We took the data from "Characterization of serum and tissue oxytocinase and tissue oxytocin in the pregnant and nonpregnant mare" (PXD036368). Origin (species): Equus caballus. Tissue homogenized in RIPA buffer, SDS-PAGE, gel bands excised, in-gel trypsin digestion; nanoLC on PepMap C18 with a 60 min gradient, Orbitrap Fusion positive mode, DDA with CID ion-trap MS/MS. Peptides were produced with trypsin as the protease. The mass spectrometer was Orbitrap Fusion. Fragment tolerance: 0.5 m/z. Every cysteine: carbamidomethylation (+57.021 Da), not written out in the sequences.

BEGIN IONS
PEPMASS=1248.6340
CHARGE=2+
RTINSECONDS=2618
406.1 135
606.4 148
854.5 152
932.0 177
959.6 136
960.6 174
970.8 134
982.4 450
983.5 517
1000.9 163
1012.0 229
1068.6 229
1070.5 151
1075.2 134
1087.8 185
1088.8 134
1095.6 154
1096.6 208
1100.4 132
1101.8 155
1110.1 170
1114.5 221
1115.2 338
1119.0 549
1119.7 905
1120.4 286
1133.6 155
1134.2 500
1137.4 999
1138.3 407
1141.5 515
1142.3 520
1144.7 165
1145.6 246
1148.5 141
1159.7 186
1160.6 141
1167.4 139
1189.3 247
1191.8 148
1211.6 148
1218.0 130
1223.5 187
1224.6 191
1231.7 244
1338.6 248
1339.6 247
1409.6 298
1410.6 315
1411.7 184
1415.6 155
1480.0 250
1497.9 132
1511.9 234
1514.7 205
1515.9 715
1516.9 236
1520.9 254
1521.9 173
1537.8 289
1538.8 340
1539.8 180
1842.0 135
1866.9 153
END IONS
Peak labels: [(406.1, "y3"), (606.4, "y5"), (854.5, "y7"), (982.4, "y8"), (1095.6, "y9"), (1223.5, "y10"), (1338.6, "y11"), (1409.6, "y12"), (1537.8, "y13"), (1141.5, "y20 2+"), (959.6, "b9"), (1087.8, "b10"), (1514.7, "b14"), (1070.5, "b10-NH3"), (1497.9, "b14-NH3"), (1088.8, "b10 iso1"), (1339.6, "y11 iso1"), (1410.6, "y12 iso1"), (1538.8, "y13 iso1")]
Top hit: TLFLGVTNLQADQIQM(+15.99)TSLCAR (confidence 0.90)
PTMs: oxidation on M16; Formula: C106H178N30O35S2; Calculated monoisotopic mass: 2495.2512 Da; Error: +0.9 ppm; Intensity explained: 27%; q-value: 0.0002; Protein: Collagen alpha-1(XIV) chain (COL14A1, A0A9L0RD15); Organism: Equus caballus; Order not fixed by the main ion series: T1-L2, F3-L9, M16-T17, S18-L19, C20-R22